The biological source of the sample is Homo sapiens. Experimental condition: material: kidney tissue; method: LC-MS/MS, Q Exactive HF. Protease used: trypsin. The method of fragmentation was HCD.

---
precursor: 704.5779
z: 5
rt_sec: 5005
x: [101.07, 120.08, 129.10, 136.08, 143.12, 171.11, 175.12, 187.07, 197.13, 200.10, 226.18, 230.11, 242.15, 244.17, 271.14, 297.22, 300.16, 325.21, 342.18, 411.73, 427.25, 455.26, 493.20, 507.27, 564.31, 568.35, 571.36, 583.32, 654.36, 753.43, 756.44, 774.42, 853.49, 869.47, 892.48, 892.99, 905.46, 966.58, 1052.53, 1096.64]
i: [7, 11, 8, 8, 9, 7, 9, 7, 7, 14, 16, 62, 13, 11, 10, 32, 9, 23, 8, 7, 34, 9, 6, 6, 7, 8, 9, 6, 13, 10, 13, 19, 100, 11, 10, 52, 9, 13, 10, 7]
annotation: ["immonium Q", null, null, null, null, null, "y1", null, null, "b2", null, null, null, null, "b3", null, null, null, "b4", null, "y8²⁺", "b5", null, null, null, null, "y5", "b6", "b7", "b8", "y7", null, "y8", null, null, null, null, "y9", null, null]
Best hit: AQAALQAVSAVQSGSLALSGGPSNEGTVLPGQSPVLR via the M+1 peak
Estimated confidence: 85%
Modified residues: none
Elemental formula: C150H253N45O52
Calculated monoisotopic mass: 3516.8536 Da
Protein: Polypyrimidine tract-binding protein 3 (PTBP3, O95758)
Residues: 147-183
Species: Homo sapiens
Neutral mass: 3517.853 Da (M+1 peak)
Order taken from the database: A1-Q2, S9-V28, G31-Q32, S33-L36